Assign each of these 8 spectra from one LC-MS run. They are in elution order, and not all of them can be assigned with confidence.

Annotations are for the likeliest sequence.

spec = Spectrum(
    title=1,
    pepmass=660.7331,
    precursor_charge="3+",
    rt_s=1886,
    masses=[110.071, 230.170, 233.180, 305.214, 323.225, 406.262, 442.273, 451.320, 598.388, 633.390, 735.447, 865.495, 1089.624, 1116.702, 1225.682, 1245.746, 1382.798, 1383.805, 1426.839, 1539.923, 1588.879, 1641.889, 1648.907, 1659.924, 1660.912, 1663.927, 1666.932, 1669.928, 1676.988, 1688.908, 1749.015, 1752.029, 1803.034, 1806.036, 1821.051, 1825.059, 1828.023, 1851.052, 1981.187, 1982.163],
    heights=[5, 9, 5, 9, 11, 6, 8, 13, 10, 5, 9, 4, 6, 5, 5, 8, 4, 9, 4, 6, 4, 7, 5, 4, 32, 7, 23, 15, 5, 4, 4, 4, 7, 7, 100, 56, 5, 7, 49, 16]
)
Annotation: {"y1": 451.32, "y2": 598.39, "y3": 735.45, "b1": 442.27, "b4": 1116.70, "b5": 1245.75, "b6": 1382.80, "immonium H": 110.07, "cleaved tag": 305.21}
Ranking:
1. (tmtpro)-HLK(tmtpro)EEHFK(tmtpro) [good]
Chemical formula: C73[13C]21H149N17[15N]6O22 | Theoretical neutral mass: 1979.1774 Da | From protein: 3-oxoacyl-[acyl-carrier-protein] reductase (Cbr4, Q7TS56) | Location: 187-194 | Order not shown by the fragments: L2-E4

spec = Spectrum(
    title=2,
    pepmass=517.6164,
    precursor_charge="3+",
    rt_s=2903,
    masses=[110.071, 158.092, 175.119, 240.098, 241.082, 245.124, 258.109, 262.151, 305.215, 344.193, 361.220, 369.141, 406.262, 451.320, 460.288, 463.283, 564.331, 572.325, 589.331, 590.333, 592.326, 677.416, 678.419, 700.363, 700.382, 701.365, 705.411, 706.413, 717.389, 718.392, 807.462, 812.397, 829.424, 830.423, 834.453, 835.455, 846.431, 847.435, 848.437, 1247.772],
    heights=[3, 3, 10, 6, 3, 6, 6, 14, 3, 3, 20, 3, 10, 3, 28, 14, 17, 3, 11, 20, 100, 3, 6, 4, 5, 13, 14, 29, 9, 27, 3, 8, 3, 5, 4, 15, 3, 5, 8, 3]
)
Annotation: {"y1": 175.12, "y2": 262.15, "y3": 361.22, "y4": 460.29, "y5": 589.33, "y6": 717.39, "y7": 846.43, "b1": 406.26, "b2": 463.28, "b3": 592.33, "b4": 705.41, "b5": 834.45, "y1-NH3": 158.09, "y2-NH3": 245.12, "y3-NH3": 344.19, "y6-NH3": 700.36, "a3": 564.33, "a4": 677.42, "EQ-H2O internal": 240.10, "EQ internal": 258.11, "cleaved tag": 305.22}
Ranking:
1. (tmtpro)-TGELEQEVVSR [firm]
Chemical formula: C59[13C]7H112N16[15N]2O24 | Theoretical neutral mass: 1549.8272 Da | From protein: Drebrin-like protein (Dbnl, Q9JHL4) | Location: 240-250 | Order not shown by the fragments: none

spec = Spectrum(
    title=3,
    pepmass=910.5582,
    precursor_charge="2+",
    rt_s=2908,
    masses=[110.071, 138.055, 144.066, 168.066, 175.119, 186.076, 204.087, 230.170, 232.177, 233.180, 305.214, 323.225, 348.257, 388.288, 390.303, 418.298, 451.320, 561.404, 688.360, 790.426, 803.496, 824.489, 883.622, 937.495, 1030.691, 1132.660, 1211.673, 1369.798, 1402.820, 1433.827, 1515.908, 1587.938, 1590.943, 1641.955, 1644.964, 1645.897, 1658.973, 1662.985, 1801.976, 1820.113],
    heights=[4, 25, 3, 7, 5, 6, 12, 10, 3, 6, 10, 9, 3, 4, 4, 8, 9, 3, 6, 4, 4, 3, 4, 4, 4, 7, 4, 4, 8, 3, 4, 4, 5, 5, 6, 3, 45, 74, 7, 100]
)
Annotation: {"y1": 451.32, "y2": 883.62, "y3": 1030.69, "y6": 1402.82, "b1": 418.30, "b4": 790.43, "b5": 937.50, "b6": 1369.80, "a1": 390.30, "precursor": 1820.11, "cleaved tag": 305.21}
Ranking:
1. (tmtpro)-INEEFK(tmtpro)K(tmtpro) [good]
Chemical formula: C65[13C]21H141N13[15N]6O22 | Theoretical neutral mass: 1819.1025 Da | Order not shown by the fragments: N2-E4

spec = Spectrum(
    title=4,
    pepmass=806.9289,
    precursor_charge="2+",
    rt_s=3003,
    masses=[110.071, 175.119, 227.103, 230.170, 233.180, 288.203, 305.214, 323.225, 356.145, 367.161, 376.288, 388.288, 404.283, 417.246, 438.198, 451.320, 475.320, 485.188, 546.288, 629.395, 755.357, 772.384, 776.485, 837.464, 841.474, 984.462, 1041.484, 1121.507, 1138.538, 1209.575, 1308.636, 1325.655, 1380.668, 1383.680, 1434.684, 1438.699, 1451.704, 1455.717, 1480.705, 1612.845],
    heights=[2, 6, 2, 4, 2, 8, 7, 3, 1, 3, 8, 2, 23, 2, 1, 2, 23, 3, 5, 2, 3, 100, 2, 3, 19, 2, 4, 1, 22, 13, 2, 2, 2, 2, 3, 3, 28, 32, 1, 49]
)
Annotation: {"y1": 175.12, "y2": 288.20, "y3": 417.25, "y4": 546.29, "y6": 772.38, "y8": 984.46, "y9": 1041.48, "y10": 1138.54, "y11": 1209.58, "b1": 404.28, "b2": 475.32, "b4": 629.40, "b6": 841.47, "b10": 1325.66, "y6-NH3": 755.36, "y10-NH3": 1121.51, "a1": 376.29, "precursor": 1612.85, "PE internal": 227.10, "PEE internal": 356.15, "PGPD internal": 367.16, "PEEE internal": 485.19, "cleaved tag": 305.21}
Ranking:
1. (tmtpro)-VAPGPDPEEEIR [firm]
Chemical formula: C64[13C]7H114N16[15N]2O24 | Theoretical neutral mass: 1611.8429 Da | Order not shown by the fragments: P5-D6, P7-E8

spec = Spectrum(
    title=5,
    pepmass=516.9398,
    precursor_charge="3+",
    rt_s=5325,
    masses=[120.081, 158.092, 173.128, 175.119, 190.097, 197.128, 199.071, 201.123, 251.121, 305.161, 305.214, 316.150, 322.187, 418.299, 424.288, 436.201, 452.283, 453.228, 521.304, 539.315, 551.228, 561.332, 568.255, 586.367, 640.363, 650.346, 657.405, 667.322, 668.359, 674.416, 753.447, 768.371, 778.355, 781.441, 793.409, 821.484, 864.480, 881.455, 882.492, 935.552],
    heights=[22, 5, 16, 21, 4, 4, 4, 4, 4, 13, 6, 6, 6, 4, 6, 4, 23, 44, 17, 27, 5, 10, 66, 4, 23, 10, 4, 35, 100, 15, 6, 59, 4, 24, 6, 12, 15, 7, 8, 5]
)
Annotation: {"y1": 175.12, "y2": 322.19, "y3": 453.23, "y4": 568.26, "y5": 667.32, "y6": 768.37, "y7": 881.46, "b1": 452.28, "b2": 539.32, "b3": 668.36, "b4": 781.44, "b5": 882.49, "y1-NH3": 158.09, "y2-NH3": 305.16, "y3-NH3": 436.20, "y4-NH3": 551.23, "b2-H2O": 521.30, "b3-H2O": 650.35, "b5-H2O": 864.48, "a1": 424.29, "a3": 640.36, "a4": 753.45, "TV-CO internal": 173.13, "TV internal": 201.12, "TVD internal": 316.15, "immonium F": 120.08, "cleaved tag": 305.21}
Ranking:
1. (tmtpro)-FSELTVDMFR [firm]
Chemical formula: C64[13C]7H110N14[15N]2O20S | Theoretical neutral mass: 1547.7979 Da | From protein: Protein SCAI (Scai, A0A8I6GB80) | Location: 291-300 | Order not shown by the fragments: none

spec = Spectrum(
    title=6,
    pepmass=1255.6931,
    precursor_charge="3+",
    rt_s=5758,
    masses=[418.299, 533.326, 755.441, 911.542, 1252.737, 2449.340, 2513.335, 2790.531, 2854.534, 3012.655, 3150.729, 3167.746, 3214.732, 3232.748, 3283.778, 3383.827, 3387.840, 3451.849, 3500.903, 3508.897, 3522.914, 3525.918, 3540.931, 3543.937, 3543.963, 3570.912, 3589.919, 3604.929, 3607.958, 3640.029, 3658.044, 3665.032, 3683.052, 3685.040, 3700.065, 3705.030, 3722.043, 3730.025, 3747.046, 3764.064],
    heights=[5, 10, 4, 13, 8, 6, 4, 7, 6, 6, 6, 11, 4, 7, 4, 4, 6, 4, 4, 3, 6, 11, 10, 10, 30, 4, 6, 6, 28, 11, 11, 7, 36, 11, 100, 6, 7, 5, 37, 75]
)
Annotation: {"y8": 911.54, "y11": 1252.74, "y29": 3232.75, "b1": 418.30, "b2": 533.33, "b20": 2513.34, "b23": 2854.53, "y27-CH4SO": 3012.66, "y29-H2O": 3214.73, "y30-CH4SO": 3283.78, "b20-CH4SO": 2449.34, "b23-CH4SO": 2790.53}
Ranking:
1. (tmtpro)-IDGVEQLNNILVIGM(ox)TNRPDLIDEALLRPGR [tentative]

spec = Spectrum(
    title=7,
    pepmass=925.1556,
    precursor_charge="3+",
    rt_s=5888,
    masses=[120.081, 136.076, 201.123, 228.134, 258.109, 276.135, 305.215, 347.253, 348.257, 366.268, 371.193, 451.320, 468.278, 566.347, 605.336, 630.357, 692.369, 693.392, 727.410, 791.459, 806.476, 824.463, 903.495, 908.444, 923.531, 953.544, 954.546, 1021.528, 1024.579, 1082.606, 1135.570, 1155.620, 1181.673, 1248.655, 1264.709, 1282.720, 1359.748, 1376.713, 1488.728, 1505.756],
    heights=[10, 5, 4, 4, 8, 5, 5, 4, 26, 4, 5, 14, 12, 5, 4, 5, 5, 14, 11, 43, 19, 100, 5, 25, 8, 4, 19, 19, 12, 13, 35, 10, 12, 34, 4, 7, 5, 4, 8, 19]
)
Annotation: {"y6": 630.36, "y7": 727.41, "y8": 824.46, "y9": 923.53, "y10": 1024.58, "y11": 1155.62, "b2": 605.34, "b3": 692.37, "b5": 908.44, "b6": 1021.53, "b7": 1135.57, "b8": 1248.66, "b9": 1376.71, "b10": 1505.76, "b10-NH3": 1488.73, "TV internal": 201.12, "LN internal": 228.13, "QE internal": 258.11, "IQE internal": 371.19, "cleaved tag": 305.22}
Ranking:
1. (tmtpro)-NWSTDLNIQEIMTVPPPSITGR [firm]
Chemical formula: C116[13C]7H198N30[15N]2O38S | Theoretical neutral mass: 2772.4441 Da | From protein: TraB domain containing (Trabd, A0ABK0M1Y9) | Location: 338-359 | Order not shown by the fragments: N1-W2, T4-D5, P17-R22
Probable second peptide in the scan: (tmtpro)-YPQLFQVTLDIEVQPQDK(tmtpro) [z=3] - y1 451.32, y2 566.35, b3 693.39, y4 791.46, b4 806.48, b5 953.54

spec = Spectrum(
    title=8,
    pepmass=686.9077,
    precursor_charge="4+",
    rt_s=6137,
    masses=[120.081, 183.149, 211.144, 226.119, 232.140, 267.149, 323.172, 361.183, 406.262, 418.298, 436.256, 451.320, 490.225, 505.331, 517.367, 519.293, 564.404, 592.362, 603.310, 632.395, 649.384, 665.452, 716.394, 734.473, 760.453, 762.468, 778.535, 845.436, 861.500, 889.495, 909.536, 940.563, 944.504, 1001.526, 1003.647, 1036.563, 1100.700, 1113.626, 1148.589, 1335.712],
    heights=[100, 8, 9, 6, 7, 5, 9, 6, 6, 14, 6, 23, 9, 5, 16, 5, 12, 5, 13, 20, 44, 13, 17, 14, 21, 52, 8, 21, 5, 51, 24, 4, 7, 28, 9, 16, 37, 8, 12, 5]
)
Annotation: {"y1": 451.32, "y2": 564.40, "y3": 665.45, "y4": 778.54, "y6": 1003.65, "y7": 1100.70, "b1": 418.30, "b2": 517.37, "b3": 632.40, "b4": 760.45, "b5": 889.50, "b6": 1036.56, "b9": 1335.71, "a5": 861.50, "PL-CO internal": 183.15, "PL internal": 211.14, "PQ internal": 226.12, "PPQ internal": 323.17, "PPQL internal": 436.26, "immonium F": 120.08}
Ranking:
1. (tmtpro)-LVDQEFLADPLVPPQLTIK(tmtpro) [firm]
Chemical formula: C116[13C]14H212N24[15N]4O35 | Theoretical neutral mass: 2743.6021 Da | From protein: NADH-ubiquinone oxidoreductase 75 kDa subunit, mitochondrial (Ndufs1, Q66HF1) | Location: 674-692 | Order not shown by the fragments: L7-D9, P10-V12, P14-Q15

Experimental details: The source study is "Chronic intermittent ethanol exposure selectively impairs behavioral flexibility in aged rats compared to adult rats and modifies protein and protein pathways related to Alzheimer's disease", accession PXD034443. Material from Rattus norvegicus was analysed. Conditions of this sample: material: hippocampus; time: aged (70 weeks old at start); tmt mix: ethanol gavage and water gavage rats; fraction: 8. Digest: trypsin. Instrument: Q Exactive HF.